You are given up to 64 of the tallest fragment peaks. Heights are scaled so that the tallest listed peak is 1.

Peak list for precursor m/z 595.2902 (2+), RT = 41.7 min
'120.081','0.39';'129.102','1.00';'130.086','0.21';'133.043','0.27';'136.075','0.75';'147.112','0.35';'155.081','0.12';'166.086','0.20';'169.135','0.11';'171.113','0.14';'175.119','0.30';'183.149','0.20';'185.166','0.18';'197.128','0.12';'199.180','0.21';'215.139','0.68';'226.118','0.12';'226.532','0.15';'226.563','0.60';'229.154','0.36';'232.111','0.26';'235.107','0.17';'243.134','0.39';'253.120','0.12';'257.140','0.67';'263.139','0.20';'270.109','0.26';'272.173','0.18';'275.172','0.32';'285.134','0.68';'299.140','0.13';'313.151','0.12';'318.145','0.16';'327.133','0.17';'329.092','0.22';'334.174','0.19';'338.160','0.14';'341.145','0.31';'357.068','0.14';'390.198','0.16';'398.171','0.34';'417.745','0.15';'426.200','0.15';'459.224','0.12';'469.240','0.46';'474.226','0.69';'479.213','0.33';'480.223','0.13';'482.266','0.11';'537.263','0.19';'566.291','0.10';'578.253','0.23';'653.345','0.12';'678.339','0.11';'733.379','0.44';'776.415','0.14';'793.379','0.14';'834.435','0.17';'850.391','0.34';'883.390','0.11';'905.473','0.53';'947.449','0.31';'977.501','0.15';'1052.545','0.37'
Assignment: IEPGDAKPESF (almost certain, 99%)
PTMs: none
Chemical formula: C53H80N12O19
Calculated mass: 1188.5663 Da
Intensity explained: 29%
Source protein: Beta-glucosidase (Ferpe_0040, H9U9K9)
Position in protein: 226-236
Order taken from the database: I1-E2, A6-K7, P8-E9
Peak annotations: 166.09 -> y1, 253.12 -> y2, 479.21 -> y4, 678.34 -> y6, 793.38 -> y7, 850.39 -> y8, 947.45 -> y9, 474.23 -> y9++, 243.13 -> b2, 469.24 -> b9++, 235.11 -> y2-H2O, 215.14 -> a2, 270.11 -> internal-PGD, 341.15 -> internal-PGDA, 566.29 -> internal-PGDAKP, 120.08 -> immonium F

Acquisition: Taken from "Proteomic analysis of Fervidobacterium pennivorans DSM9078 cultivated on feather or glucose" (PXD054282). Species of origin: Fervidobacterium pennivorans DSM 9078. Conditions of this sample: strain: DSM 9078; genome: CP003260. The digestion used trypsin. MS/MS acquired on Orbitrap Exploris 480.